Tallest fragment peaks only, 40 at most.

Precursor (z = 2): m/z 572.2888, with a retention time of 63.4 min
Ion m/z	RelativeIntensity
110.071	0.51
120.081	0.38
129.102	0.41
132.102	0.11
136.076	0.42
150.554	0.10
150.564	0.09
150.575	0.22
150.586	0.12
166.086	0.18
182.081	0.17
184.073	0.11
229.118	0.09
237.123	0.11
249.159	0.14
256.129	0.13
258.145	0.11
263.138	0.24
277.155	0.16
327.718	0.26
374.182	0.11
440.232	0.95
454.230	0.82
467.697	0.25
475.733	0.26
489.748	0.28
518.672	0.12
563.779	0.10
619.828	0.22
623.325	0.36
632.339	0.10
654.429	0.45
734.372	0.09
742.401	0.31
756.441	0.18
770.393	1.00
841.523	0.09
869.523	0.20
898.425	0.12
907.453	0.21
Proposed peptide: (-17.03)-QRNLQFHAF
Match confidence: secure, 99%
Molecular formula: C53H74N16O13 | Calculated mass: 1142.5621 Da | Precursor mass error: +0.8 ppm | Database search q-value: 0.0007 | Observed mass: 1142.563 Da
Marked peaks: 166.086 y(1), 237.123 y(2), 374.182 y(3), 623.325 b(5), 770.393 b(6), 907.453 b(7), 454.230 b(7)^2+, 489.748 b(8)^2+, 742.401 a(6), 563.779 precursor-NH3^2+, 110.071 imm. H, 120.081 imm. F

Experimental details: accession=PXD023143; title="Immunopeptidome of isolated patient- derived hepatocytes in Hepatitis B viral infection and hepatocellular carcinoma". The origin of the sample is Homo sapiens. Conditions of this sample: extract: HLA-I bound peptides (immunoprecipitation). Digestion enzyme: none used. Recorded with HCD fragmentation (instrument: Orbitrap Fusion Lumos).